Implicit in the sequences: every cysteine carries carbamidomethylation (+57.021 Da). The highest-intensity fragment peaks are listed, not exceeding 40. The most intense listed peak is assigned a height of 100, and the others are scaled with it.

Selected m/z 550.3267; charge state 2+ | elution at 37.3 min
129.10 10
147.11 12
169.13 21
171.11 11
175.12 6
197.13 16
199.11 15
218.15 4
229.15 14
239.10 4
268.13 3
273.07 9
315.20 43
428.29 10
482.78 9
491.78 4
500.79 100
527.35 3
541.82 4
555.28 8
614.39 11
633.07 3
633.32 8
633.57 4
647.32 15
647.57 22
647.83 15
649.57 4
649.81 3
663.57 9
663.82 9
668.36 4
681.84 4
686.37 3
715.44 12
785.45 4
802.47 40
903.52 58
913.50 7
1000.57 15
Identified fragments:
m/z 129.10: y1-H2O
m/z 147.11: y1
m/z 169.13: a2
m/z 171.11: internal PT-CO
m/z 197.13: b2
m/z 199.11: internal PT
m/z 218.15: y2
m/z 315.20: y3
m/z 428.29: y4
m/z 491.78: y10-H2O++
m/z 500.79: y10++
m/z 527.35: y5
m/z 555.28: b6-H2O
m/z 614.39: y6
m/z 715.44: y7
m/z 785.45: b8
m/z 802.47: y8
m/z 903.52: y9
m/z 1000.57: y10
Proposed sequence: VPTSTSVLPAK (prob. 99%)
Mods: none
Formula: C49H86N12O16
Share of listed intensity explained: 71%
Bond coverage: 10 of 10
Protein: Ectonucleoside triphosphate diphosphohydrolase 7 (ENTPD7, Q9NQZ7)
Protein's organism: Homo sapiens
Measured neutral mass: 1098.639 Da
Residues the ladder does not order: none

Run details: organism=Homo sapiens. The technique used to fragment the peptides was HCD.